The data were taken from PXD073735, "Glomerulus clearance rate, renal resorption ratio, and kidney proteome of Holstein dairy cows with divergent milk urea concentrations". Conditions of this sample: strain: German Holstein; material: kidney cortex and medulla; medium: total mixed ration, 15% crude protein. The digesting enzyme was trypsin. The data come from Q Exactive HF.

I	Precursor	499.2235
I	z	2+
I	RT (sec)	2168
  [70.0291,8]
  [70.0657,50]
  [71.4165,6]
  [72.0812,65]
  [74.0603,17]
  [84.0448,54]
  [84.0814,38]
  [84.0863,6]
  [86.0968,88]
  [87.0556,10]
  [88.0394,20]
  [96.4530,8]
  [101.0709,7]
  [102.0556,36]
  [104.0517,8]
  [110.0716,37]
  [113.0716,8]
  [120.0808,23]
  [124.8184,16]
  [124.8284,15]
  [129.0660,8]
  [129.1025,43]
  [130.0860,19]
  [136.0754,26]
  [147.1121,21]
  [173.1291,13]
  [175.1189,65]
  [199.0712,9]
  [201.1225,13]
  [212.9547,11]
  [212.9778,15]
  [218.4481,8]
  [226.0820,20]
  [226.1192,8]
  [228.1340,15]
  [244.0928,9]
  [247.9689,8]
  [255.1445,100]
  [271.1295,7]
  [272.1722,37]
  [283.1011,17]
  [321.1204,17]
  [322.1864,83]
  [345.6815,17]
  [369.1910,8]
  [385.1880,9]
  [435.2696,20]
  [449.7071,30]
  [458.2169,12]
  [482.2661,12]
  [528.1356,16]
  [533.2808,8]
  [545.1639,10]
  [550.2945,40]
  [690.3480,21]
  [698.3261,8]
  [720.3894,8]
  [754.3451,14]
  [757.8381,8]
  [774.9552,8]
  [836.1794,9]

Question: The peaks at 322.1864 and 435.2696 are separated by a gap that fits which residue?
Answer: Gap: 113.0832 | Match: leucine or isoleucine (L/I) | Residue mass: 113.0841

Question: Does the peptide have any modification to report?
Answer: Yes, this peptide carries oxidation on M4.

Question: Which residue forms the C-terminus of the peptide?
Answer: R = arginine.

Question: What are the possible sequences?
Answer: {"ENGM[Oxidation]DIFR": 0.99}

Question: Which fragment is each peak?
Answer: 86.0968 Imm-L/I, 322.1864 y2, 175.1189 y1, 84.0448 Imm-E-H2O, 550.2945 y4, 102.0556 a1, 120.0808 Imm-F, 435.2696 y3, 226.0820 b2-H2O, 88.0394 Imm-D, 283.1011 b3-H2O, 754.3451 y6, 545.1639 b5-H2O, 87.0556 Imm-N, 244.0928 b2, 104.0517 Imm-M, 533.2808 y4-NH3